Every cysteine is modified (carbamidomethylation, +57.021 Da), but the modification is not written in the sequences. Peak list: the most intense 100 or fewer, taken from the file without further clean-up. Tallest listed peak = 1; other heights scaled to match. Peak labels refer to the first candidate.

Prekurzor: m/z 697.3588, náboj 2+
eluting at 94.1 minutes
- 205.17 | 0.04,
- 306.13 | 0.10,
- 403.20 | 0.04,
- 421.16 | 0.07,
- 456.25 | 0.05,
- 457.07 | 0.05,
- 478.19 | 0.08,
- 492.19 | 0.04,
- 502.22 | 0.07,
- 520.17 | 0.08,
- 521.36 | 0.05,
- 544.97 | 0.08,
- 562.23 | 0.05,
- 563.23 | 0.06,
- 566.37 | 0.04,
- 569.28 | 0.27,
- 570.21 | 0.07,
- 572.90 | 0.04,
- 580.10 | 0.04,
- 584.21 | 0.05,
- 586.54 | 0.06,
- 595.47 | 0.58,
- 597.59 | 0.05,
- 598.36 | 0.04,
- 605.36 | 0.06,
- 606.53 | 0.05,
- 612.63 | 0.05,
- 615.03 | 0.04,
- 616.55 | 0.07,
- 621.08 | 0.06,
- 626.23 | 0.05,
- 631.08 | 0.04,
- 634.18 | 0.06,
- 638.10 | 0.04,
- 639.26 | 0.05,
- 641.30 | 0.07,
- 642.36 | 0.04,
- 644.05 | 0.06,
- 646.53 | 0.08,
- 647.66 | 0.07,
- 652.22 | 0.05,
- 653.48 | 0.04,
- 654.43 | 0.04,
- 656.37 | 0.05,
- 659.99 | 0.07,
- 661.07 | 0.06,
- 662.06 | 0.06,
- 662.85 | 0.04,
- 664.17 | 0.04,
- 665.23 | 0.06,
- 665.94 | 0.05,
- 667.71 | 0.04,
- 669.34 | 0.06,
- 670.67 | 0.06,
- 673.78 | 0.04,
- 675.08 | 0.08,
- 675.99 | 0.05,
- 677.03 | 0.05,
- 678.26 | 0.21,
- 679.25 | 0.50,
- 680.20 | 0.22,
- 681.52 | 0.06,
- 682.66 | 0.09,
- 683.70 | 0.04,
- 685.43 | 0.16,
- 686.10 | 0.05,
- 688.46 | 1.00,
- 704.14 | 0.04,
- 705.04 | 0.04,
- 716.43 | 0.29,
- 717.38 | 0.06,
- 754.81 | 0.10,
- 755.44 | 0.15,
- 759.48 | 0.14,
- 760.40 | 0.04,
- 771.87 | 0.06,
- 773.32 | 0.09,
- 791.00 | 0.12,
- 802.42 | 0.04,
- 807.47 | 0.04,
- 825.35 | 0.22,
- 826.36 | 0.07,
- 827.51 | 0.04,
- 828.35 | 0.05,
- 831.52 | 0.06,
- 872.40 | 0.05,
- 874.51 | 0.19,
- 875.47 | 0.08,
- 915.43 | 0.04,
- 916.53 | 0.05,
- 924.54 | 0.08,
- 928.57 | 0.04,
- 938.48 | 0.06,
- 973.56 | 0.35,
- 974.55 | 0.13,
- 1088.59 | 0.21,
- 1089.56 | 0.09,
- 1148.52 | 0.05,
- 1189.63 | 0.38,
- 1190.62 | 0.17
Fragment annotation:
205.17 y1
306.13 y2
421.16 y3
520.17 y4
678.26 y6
825.35 y7
938.48 y8
456.25 b4
569.28 b5
716.43 b6
773.32 b7
874.51 b8
973.56 b9
1088.59 b10
544.97 b10 2+
1189.63 b11
595.47 b11 2+
403.20 y3-H2O
502.22 y4-H2O
755.44 b7-H2O
688.46 precursor-H2O 2+
570.21 b5 13C
717.38 b6 13C
826.36 y7 13C
875.47 b8 13C
974.55 b9 13C
1089.56 b10 13C
1190.62 b11 13C
Candidate sequences:
  RGELLFGTVDTW - 99%
PTMs: none; Share of listed intensity explained: 52%; Cleavages seen: 8 of 11; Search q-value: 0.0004; Protein: Glycerol kinase (glpK, P0A6F4); Location: 158-169; Protein's organism: Escherichia coli; Specificity: one end was not made by the enzyme; Order not fixed by the main ion series: R1-L4

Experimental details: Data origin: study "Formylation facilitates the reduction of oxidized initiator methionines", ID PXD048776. This one is from Escherichia coli. Conditions of this sample: method: C18 nanoLC, Orbitrap Fusion Lumos, positive mode, DDA CID. Proteins were digested with trypsin. These are CID spectra. The fragment scans are low resolution (about ±0.5 m/z).